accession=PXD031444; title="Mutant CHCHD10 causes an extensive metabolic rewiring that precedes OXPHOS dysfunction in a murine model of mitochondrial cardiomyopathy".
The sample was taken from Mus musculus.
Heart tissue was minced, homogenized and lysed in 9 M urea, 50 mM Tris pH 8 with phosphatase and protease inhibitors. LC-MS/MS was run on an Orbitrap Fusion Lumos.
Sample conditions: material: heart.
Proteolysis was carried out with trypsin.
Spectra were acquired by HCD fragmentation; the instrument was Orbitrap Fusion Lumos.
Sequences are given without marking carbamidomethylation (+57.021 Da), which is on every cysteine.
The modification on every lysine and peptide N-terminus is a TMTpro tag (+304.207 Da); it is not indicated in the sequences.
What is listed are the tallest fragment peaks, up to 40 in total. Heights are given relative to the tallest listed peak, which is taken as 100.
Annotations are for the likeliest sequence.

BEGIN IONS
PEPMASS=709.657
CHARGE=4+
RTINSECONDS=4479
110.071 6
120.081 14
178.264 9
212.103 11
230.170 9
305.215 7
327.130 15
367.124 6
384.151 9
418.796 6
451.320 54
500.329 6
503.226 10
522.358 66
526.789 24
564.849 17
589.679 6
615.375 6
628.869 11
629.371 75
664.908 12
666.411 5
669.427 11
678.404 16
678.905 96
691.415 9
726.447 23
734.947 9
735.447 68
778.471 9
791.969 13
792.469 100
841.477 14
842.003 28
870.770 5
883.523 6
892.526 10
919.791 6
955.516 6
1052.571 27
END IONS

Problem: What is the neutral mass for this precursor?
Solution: Neutral mass: 2834.599 Da; formula: (m/z − 1.00728) × 4.

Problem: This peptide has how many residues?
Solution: Length: 17 residues.

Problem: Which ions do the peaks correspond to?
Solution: 120.081 -> imm. F, 212.103 -> int. PN, 305.215 -> tag ion, 327.130 -> int. PND, 384.151 -> int. PNDG, 418.796 -> b2++, 451.320 -> y1, 500.329 -> b3++, 522.358 -> y2, 526.789 -> y7++, 564.849 -> b4++, 629.371 -> b5++, 669.427 -> y3, 678.905 -> b6++, 726.447 -> y4, 735.447 -> b7++, 792.469 -> b8++, 841.477 -> y5, 842.003 -> b9++, 883.523 -> b10-H2O++, 892.526 -> b10++, 955.516 -> y6, 1052.571 -> y7

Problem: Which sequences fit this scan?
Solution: KVYEEVLNVTPNDGFAK (confidence 99%)

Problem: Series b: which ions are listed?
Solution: b2, b3, b4, b5, b6, b7, b8, b9 and b10.

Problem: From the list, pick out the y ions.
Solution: y1, y2, y3, y4, y5, y6 and y7.

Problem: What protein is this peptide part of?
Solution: Aspartyl/asparaginyl beta-hydroxylase (Asph, Q8BSY0), residues 458 to 474.

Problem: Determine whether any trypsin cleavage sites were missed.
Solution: Yes, 1: after K1.